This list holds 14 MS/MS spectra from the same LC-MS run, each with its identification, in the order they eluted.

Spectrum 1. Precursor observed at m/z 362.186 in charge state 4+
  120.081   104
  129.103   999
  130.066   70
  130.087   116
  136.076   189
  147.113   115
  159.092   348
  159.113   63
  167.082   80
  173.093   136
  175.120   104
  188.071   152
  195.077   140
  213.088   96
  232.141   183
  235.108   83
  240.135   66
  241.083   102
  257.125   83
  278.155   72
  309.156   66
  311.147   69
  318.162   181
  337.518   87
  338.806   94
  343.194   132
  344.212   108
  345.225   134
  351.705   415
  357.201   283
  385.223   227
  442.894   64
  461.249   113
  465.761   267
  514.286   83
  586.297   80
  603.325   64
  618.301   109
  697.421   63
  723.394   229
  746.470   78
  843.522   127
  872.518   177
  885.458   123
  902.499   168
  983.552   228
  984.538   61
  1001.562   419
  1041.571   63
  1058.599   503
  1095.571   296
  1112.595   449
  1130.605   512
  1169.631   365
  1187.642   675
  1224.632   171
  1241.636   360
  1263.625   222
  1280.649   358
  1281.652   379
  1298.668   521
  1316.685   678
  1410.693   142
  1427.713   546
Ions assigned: 159.092: Imm-W | 241.083: b2-H2O | 618.301: y4 | 902.499: y6 | 1041.571: y7-NH3 | 1058.599: y7 | 1169.631: y8-H2O | 1187.642: y8 | 1241.636: b9 | 1298.668: y9-H2O | 1316.685: y9
Candidate: EEERKRQERW 0.99
PTMs: none | From protein: LIM domain only protein 7 (LMO7, Q8WWI1)

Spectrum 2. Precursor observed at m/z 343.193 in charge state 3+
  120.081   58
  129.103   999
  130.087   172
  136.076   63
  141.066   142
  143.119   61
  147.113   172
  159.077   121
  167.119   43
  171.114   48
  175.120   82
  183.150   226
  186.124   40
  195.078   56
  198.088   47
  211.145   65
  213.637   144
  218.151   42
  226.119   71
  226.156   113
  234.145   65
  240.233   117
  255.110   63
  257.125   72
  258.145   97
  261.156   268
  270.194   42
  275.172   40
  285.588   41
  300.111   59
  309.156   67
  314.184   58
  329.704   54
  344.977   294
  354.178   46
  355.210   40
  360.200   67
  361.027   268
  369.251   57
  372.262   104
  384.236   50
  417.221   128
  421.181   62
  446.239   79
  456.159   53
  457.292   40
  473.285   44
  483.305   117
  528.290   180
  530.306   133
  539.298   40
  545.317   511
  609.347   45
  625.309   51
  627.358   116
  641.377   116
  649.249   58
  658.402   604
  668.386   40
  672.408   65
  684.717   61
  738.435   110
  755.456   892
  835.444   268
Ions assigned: 129.103: y1-H2O | 130.087: y1-NH3 | 141.066: b2-H2O | 147.113: y1 | 159.077: b2 | 255.110: b3-H2O | 258.145: y2-NH3 | 275.172: y2 | 329.704: y5 2+ | 384.236: internal-LNR | 528.290: y4-NH3 | 545.317: y4 | 609.347: internal-PLNRQ | 641.377: y5-NH3 | 658.402: y5 | 738.435: y6-NH3 | 755.456: y6
Candidate: GTNPLNRQK 0.99
PTMs: none | From protein: Histone deacetylase 4 (HDAC4, P56524)

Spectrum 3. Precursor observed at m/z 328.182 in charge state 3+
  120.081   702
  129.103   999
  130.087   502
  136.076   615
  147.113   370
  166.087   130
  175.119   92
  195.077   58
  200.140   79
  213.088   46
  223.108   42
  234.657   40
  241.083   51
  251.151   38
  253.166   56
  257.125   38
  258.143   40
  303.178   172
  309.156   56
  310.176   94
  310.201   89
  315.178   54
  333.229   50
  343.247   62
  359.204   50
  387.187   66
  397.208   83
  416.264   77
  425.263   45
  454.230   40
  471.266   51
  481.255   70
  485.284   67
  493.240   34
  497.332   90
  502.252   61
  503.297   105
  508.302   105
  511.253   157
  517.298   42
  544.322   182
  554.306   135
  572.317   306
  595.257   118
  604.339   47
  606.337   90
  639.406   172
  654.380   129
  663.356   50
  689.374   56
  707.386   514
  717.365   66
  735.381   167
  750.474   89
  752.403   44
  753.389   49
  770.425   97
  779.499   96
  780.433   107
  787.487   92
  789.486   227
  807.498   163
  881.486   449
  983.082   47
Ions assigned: 129.103: y1-H2O | 130.087: y1-NH3 | 136.076: Imm-Y | 147.113: y1 | 310.176: y2 | 359.204: b3 | 397.208: y3 | 454.230: y4 | 493.240: y5-H2O | 511.253: y5 | 780.433: y7 | 881.486: y8
Candidate: TTRIGGSYK 0.99
PTMs: none | From protein: Ceruloplasmin (CP, P00450)

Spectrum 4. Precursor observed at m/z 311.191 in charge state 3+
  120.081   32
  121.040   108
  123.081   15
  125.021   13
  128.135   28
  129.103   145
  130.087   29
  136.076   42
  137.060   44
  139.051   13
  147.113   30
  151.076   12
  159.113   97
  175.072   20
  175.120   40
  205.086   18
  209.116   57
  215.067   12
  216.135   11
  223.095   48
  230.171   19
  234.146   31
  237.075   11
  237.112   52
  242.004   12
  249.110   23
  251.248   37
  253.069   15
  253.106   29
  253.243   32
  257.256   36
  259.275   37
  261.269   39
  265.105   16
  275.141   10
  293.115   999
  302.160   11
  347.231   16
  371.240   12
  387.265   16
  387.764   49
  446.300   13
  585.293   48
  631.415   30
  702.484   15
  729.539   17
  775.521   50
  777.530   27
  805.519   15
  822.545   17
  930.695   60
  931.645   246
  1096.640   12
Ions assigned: 129.103: y1-H2O | 130.087: y1-NH3 | 147.113: y1 | 159.113: a2 | 216.135: y2-H2O | 234.146: y2 | 347.231: y3 | 446.300: y4 | 631.415: y6
Candidate: SVNGKVLSK 0.90
PTMs: none

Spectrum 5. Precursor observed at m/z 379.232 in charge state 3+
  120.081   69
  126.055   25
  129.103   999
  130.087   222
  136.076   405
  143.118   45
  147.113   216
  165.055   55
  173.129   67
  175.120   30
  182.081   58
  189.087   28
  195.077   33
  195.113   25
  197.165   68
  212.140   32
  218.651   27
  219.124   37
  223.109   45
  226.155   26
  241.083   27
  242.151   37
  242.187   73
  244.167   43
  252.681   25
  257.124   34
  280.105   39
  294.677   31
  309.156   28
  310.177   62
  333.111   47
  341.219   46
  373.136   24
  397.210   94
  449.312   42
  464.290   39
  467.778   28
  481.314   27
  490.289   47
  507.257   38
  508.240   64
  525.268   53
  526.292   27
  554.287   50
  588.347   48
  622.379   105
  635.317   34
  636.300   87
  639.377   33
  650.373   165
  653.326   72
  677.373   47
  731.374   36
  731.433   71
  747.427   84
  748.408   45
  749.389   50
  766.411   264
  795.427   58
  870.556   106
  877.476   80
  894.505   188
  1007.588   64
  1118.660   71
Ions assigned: 129.103: y1-H2O | 130.087: y1-NH3 | 136.076: Imm-Y | 147.113: y1 | 242.151: internal-IQ | 242.187: b2 | 257.124: internal-QQ | 310.177: y2 | 397.210: y3 | 507.257: y4-H2O | 508.240: y4-NH3 | 525.268: y4 | 635.317: y5-H2O | 636.300: y5-NH3 | 653.326: y5 | 749.389: y6-NH3 | 766.411: y6 | 877.476: y7-NH3 | 894.505: y7 | 1007.588: y8
Candidate: KLKIQQSYK 0.99
PTMs: none | From protein: Thyroid transcription factor 1-associated protein 26 (CCDC59, Q9P031)

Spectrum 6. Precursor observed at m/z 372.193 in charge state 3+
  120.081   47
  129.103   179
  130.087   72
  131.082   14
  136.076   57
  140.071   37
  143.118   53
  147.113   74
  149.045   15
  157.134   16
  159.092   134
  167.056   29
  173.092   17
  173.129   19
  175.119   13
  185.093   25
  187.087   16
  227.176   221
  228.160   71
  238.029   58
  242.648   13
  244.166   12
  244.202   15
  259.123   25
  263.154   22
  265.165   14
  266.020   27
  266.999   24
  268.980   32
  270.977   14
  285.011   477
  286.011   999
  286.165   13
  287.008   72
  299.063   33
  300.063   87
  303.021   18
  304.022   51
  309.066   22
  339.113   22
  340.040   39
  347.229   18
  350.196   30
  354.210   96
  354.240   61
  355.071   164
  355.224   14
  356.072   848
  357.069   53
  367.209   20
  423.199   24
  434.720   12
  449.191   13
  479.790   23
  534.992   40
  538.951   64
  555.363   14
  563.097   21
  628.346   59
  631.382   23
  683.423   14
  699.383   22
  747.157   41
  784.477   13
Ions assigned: 129.103: y1-H2O | 130.087: y1-NH3 | 147.113: y1 | 159.092: Imm-W | 242.648: y4 2+ | 286.165: y5 2+ | 347.229: y3 | 350.196: y7 2+ | 434.720: y8-NH3 2+ | 628.346: y6 | 699.383: y7
Candidate: QTWAGSHSLK 0.90
PTMs: none | From protein: HLA class I histocompatibility antigen, alpha chain E (HLA-E, P13747)

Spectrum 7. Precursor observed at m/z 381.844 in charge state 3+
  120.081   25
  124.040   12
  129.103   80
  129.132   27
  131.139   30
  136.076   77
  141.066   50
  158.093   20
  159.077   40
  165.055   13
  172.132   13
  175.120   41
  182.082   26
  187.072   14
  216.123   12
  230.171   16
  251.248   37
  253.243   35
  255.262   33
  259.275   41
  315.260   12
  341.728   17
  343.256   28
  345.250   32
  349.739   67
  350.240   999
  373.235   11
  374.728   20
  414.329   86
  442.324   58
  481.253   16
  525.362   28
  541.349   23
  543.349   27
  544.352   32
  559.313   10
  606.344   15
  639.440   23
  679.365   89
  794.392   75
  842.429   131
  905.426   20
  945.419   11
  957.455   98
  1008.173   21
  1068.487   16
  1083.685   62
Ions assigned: 120.081: Imm-F | 136.076: Imm-Y | 159.077: a2 | 182.082: y1 | 187.072: b2 | 842.429: y7 | 905.426: b8 | 945.419: b9-NH3 | 957.455: y8 | 1068.487: y9-H2O
Candidate: GEDGSRRFGY 0.90
PTMs: none

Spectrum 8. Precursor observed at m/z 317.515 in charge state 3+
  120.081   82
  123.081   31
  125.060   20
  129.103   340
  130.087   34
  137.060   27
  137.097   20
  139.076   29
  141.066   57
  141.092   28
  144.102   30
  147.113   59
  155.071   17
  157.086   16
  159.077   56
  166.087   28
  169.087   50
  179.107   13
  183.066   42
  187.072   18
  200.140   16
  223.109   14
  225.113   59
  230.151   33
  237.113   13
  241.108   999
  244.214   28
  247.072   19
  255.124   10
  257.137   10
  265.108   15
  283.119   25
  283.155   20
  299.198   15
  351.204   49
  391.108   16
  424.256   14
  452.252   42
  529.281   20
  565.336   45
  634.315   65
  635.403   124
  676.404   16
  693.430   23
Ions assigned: 120.081: Imm-F | 159.077: a2 | 166.087: y1 | 187.072: b2 | 223.109: y2 | 351.204: y3 | 452.252: y4 | 565.336: y5 | 676.404: y6-NH3 | 693.430: y6
Candidate: GEAKLTKGF 0.90
PTMs: none | From protein: Ganglioside-induced differentiation-associated protein 2 (GDAP2, Q9NXN4)

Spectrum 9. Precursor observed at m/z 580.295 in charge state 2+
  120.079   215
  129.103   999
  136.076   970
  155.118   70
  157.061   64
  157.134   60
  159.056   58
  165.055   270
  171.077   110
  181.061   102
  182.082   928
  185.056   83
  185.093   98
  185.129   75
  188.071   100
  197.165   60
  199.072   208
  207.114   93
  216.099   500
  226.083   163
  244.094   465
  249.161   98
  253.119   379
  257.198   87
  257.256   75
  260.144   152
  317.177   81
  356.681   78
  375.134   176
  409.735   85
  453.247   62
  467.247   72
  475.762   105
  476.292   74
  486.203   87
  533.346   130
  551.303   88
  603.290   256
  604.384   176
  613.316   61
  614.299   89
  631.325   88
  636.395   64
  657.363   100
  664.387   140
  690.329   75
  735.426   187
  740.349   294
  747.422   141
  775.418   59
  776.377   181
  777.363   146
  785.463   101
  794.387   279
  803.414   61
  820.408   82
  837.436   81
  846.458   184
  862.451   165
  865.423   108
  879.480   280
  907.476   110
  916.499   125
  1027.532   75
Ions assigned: 136.076: Imm-Y | 157.134: internal-IA-CO | 182.082: y1 | 185.129: internal-IA | 216.099: a2 | 226.083: b2-H2O | 244.094: b2 | 253.119: y2 | 257.198: internal-KK | 260.144: internal-MK | 375.134: b3 | 476.292: internal-KYIA | 486.203: b4-NH3 | 533.346: internal-KKYI | 551.303: internal-MKKY | 613.316: b5-H2O | 614.299: b5-NH3 | 631.325: b5 | 657.363: y5 | 776.377: b6-H2O | 777.363: b6-NH3 | 785.463: y6 | 794.387: b6 | 879.480: a7 | 907.476: b7 | 916.499: y7 | 1027.532: y8-H2O
Candidate: NEMKKYIAY 0.99
PTMs: none | From protein: Collagen alpha-3(VI) chain (COL6A3, P12111)

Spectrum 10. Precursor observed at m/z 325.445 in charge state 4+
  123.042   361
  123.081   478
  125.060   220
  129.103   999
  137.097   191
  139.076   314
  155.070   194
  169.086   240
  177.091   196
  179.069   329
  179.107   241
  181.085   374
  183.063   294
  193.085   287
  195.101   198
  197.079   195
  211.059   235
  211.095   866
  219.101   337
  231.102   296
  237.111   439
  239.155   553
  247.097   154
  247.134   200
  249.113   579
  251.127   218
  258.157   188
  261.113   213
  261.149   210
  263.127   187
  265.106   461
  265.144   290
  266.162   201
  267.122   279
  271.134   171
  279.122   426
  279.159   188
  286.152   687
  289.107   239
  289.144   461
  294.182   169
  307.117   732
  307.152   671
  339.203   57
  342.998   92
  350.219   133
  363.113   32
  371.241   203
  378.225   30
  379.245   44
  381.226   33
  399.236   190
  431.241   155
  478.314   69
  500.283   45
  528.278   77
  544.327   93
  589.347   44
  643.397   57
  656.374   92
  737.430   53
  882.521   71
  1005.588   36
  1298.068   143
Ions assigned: 258.157: a2 | 286.152: b2 | 294.182: y2 | 371.241: a3 | 378.225: b6 2+ | 381.226: b3-H2O | 399.236: b3 | 431.241: y3 | 500.283: a4 | 528.278: b4 | 544.327: y4 | 643.397: y5 | 656.374: b5 | 737.430: b6-H2O | 882.521: y7-H2O | 1005.588: b8
Candidate: RELEKVLHKF 0.90
PTMs: none | From protein: E3 ubiquitin-protein transferase RMND5A (RMND5A, Q9H871)

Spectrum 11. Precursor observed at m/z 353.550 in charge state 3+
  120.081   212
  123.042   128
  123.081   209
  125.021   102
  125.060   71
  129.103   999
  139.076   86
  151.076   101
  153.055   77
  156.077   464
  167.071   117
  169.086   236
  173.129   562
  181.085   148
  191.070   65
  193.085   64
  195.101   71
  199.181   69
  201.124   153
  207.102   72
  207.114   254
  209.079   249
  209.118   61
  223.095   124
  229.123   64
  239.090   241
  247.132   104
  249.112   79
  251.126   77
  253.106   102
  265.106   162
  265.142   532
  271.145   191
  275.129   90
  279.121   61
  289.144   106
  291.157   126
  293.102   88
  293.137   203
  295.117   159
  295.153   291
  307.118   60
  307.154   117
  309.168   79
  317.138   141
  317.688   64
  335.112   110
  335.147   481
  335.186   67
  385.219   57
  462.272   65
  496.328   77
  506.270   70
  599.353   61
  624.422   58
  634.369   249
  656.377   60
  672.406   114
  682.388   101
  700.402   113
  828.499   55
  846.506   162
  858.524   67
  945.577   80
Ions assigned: 120.081: Imm-F | 156.077: y1 | 173.129: a2 | 201.124: b2 | 496.328: y4 | 624.422: y5 | 858.524: y7
Candidate: SLSFKVLKH 0.95
PTMs: none | From protein: Protein RRP5 homolog (PDCD11, Q14690)

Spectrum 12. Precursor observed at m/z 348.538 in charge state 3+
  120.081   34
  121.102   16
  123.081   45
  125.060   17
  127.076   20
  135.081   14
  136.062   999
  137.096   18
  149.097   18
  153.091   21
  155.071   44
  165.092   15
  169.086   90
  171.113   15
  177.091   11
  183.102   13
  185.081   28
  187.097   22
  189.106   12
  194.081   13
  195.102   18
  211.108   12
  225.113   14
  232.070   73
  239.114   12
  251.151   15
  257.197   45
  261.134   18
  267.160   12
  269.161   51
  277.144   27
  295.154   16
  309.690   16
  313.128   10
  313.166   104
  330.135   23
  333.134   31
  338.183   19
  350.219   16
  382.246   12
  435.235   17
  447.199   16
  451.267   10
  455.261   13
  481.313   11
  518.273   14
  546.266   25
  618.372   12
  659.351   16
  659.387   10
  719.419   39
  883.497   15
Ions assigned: 211.108: b2-NH3 | 251.151: y2-H2O | 269.161: y2 | 309.690: y5 2+ | 382.246: y3 | 481.313: y4 | 546.266: b5-NH3 | 618.372: y5 | 719.419: y6
Candidate: VQPTHVIHL 0.90
PTMs: none | From protein: GDP-L-fucose synthase (GFUS, Q13630)

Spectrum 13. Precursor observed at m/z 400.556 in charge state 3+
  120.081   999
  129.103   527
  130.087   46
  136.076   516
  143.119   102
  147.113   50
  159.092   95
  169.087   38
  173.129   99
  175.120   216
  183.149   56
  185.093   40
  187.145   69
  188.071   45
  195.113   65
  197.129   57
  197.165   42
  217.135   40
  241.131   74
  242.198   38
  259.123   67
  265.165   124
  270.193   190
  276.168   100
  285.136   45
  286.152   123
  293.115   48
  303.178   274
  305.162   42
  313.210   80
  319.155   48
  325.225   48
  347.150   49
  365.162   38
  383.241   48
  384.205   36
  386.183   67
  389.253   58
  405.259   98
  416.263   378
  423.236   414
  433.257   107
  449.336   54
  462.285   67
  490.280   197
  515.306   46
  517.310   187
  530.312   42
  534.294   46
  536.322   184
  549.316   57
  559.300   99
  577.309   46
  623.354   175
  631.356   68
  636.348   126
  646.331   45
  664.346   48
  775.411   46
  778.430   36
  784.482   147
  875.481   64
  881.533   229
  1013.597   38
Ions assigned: 120.081: Imm-F | 136.076: Imm-Y | 217.135: b3 2+ | 242.198: a2 | 270.193: b2 | 303.178: y5-H2O 2+ | 305.162: y2-NH3 | 384.205: y7 2+ | 405.259: a3 | 423.236: y3 | 433.257: b3 | 462.285: a4 | 490.280: b4 | 536.322: y4 | 549.316: a5 | 559.300: b5-H2O | 577.309: b5 | 623.354: y5 | 636.348: a6 | 646.331: b6-H2O | 664.346: b6
Candidate: RLYGSSLTRF 0.99
PTMs: none | From protein: Terminal uridylyltransferase 4 (TUT4, Q5TAX3)

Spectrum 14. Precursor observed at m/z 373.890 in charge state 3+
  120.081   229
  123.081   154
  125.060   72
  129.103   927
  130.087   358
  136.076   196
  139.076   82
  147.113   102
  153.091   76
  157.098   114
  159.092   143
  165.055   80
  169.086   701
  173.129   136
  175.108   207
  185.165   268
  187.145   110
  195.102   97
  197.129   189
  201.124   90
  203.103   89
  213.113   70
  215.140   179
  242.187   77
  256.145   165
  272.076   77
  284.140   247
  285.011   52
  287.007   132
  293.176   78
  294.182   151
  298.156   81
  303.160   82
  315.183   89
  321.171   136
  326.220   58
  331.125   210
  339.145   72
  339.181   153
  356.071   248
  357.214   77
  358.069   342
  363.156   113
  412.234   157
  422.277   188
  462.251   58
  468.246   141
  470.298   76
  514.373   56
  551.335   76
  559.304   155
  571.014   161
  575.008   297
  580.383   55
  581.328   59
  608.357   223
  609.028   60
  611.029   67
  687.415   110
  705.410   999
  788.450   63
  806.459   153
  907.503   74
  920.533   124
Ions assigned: 120.081: Imm-F | 129.103: y1-H2O | 130.087: y1-NH3 | 147.113: y1 | 159.092: Imm-W | 185.165: a2 | 294.182: y2 | 412.234: internal-PWK | 422.277: y3 | 462.251: internal-WKF | 559.304: internal-PWKF | 608.357: y4 | 705.410: y5 | 788.450: y6-H2O | 806.459: y6 | 907.503: y7
Candidate: VLTTPWKFK 0.99
PTMs: none | From protein: Tyrosine-protein kinase JAK1 (JAK1, P23458)

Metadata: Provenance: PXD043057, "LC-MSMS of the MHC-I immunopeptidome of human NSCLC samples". The sample was obtained from Homo sapiens. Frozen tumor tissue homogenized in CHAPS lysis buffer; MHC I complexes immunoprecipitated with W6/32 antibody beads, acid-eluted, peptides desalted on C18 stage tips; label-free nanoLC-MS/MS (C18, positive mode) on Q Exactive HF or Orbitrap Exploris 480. Experimental condition: material: lung tumor tissue; clinical group: non-small cell lung carcinoma; extract: MHC class I immunoprecipitation (W6/32), eluted peptides. The spectra come from peptides that were not subjected to protease digestion.